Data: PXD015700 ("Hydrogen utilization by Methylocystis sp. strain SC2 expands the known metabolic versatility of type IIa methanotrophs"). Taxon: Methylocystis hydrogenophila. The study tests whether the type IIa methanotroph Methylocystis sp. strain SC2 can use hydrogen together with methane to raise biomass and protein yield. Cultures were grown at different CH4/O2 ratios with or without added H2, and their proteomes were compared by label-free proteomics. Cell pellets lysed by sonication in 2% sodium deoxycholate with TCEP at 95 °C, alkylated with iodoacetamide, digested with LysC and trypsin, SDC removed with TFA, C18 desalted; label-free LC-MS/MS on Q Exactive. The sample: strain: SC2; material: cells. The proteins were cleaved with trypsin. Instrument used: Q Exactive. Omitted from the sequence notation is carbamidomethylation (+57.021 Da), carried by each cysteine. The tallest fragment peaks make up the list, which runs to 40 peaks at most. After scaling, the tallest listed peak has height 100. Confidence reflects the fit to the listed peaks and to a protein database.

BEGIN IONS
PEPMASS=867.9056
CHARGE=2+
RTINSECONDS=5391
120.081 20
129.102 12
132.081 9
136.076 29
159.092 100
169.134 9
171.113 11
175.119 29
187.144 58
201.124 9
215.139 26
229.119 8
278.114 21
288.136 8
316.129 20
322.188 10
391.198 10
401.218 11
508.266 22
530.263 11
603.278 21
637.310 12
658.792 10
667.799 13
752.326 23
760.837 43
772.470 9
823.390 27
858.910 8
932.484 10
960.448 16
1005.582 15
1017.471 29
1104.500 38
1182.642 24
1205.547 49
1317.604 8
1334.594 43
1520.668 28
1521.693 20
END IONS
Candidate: no peptide assigned
Neutral mass: 1733.797 Da